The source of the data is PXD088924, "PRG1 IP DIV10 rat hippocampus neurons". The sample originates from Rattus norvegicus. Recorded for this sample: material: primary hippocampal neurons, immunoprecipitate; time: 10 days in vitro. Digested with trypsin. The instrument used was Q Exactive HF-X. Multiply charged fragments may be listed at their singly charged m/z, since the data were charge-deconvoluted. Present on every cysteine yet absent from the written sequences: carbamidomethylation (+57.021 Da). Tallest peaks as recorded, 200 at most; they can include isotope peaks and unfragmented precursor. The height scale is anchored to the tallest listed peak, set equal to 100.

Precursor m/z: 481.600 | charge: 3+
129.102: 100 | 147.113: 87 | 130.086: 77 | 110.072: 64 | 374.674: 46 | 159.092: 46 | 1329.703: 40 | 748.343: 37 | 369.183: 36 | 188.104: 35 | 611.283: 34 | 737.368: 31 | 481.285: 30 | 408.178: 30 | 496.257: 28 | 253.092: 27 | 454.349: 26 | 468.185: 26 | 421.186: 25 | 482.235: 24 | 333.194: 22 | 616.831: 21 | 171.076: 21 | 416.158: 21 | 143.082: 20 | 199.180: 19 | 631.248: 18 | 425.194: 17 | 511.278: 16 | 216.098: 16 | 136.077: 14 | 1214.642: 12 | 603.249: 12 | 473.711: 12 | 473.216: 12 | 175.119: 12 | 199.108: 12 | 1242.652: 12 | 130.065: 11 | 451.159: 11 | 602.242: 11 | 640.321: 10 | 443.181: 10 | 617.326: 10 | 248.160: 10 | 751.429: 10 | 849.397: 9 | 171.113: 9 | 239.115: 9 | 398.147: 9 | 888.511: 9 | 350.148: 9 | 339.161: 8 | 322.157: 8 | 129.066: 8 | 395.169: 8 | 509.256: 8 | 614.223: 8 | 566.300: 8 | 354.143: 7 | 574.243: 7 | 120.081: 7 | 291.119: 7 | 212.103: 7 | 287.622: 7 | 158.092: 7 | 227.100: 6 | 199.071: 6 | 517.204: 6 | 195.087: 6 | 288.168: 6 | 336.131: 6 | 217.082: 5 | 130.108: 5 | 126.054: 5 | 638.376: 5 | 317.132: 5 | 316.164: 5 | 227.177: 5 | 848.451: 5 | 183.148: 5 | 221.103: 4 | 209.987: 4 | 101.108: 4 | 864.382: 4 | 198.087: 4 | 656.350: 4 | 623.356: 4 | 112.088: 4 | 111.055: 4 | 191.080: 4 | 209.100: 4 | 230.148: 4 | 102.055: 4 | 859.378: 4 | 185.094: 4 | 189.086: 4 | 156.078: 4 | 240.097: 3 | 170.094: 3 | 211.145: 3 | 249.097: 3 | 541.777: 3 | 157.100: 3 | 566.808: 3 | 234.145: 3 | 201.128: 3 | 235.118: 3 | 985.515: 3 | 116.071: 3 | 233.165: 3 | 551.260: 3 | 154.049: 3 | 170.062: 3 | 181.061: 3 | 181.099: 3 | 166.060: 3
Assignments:
- 147.113: y1
- 248.160: y2
- 638.376: y5
- 888.511: y7
- 566.300: y9^2
- 616.831: y10^2
- 1329.703: y11
- 211.145: b2
- 129.102: y1-H2O
- 130.086: y1-NH3
- 230.148: y2-H2O
- 116.071: y2-NH3^2
- 1214.642: y10-H2O
- 656.350: y11-H2O^2
- 640.321: b11-NH3^2
- 183.148: a2
- 101.108: imm K
- 102.055: imm E
- 110.072: imm H
- 112.088: imm R-NH3
- 130.108: y1-H2O M+1
Top candidate: IPTNEHLRPHTK
Estimated confidence: firm
Chemical formula: C63H103N21O18
Bonds covered: 7 of 11
Source protein: Transformation/transcription domain-associated protein (Trrap, A0ABK0M266)
Residues: 100-111
Species: Rattus norvegicus
Measured neutral mass: 1441.778 Da